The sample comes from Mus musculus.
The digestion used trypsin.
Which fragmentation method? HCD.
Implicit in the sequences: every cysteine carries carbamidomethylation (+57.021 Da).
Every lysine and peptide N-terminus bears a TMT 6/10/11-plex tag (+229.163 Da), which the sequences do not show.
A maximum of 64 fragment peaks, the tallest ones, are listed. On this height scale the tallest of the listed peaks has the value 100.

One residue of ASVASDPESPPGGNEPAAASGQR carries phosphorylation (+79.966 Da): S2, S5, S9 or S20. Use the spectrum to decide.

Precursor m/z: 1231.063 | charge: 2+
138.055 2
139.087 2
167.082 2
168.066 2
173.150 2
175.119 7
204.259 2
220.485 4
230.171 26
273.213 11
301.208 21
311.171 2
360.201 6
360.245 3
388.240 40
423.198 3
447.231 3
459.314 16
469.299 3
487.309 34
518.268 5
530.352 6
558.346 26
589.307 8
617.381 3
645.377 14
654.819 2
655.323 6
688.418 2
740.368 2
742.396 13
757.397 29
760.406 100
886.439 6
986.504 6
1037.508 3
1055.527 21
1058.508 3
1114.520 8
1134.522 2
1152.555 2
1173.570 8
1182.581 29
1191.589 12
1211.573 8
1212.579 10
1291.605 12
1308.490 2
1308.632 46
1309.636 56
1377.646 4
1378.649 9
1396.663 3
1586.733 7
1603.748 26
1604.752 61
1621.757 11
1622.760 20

Modification at S9 explains b5 at 645.377, b6 at 760.406 and b8 at 986.504; modification at S5 does not. The assignment to S9 agrees with b2 at 388.240, b3 at 487.309 and b6 at 760.406, while the assignment to S2 does not. Agreement with y6 at 589.307, y8 at 757.397 and y14 at 1308.632 is found for S9 but not for S20. The modification is assigned to S9: ASVASDPES(ph)PPGGNEPAAASGQR.

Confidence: confident, 99%
Interpreted peaks: 175.12 y1, 360.20 y3, 447.23 y4, 518.27 y5, 589.31 y6, 757.40 y8, 886.44 y9, 1114.52 y12, 1211.57 y13, 1308.63 y14, 654.82 y14^2+, 301.21 b1, 388.24 b2, 487.31 b3, 558.35 b4, 645.38 b5, 760.41 b6, 986.50 b8, 740.37 y8-17, 1291.61 y14-17, 1377.65 y15-98, 1603.75 y17-98, 469.30 b3-18, 742.40 b6-18, 1055.53 b9-98, 273.21 a1, 360.25 a2, 459.31 a3, 530.35 a4, 617.38 a5, 311.17 internal PAAA, 423.20 internal PPGGN, 230.17 intact tag, 1212.58 y13 iso1, 1309.64 y14 iso1